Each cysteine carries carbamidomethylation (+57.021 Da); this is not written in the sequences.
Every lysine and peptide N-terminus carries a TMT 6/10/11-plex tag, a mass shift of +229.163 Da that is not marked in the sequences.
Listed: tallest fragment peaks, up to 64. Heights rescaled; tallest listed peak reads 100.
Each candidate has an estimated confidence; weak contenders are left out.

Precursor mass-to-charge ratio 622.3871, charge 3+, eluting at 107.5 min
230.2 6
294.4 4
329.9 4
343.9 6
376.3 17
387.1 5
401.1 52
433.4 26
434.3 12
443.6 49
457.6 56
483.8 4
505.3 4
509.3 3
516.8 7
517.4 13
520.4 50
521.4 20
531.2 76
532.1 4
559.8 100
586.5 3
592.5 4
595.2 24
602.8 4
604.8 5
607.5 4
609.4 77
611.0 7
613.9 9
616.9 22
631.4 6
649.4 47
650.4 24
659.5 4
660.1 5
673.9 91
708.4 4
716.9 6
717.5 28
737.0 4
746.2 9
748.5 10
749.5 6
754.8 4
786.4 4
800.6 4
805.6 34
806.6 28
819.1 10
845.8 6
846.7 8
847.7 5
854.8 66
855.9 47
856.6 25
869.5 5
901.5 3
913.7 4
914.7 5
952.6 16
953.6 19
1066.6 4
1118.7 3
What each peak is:
mz,ion
376.3,y_1
433.4,y_2
520.4,y_3
649.4,y_4
748.5,y_5
805.6,y_6
952.6,y_7
294.4,b_1^2+
343.9,b_2^2+
800.6,b_3
401.1,b_3^2+
913.7,b_4
457.6,b_4^2+
531.2,b_5^2+
559.8,b_6^2+
609.4,b_7^2+
673.9,b_8^2+
716.9,b_9^2+
521.4,y_3 13C
650.4,y_4 13C
749.5,y_5 13C
Leading candidate: KVNIFGVESGK
Probability: 99%
Alternative assignments: none found
Modifications: only the fixed ones
Molecular formula: C77[13C]12H148N17[15N]3O22
Calculated monoisotopic mass: 1864.1391 Da
Intensity explained: 59%
Termini: one end was not made by the enzyme
Residues whose order the peaks leave open: none

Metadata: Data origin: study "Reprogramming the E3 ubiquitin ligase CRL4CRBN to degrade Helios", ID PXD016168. Sample organism: Homo sapiens. The proteins were cleaved with trypsin. Tandem mass spectra were obtained on Orbitrap Fusion Lumos by means of CID fragmentation. Expect fragment mass errors of up to 0.5 m/z.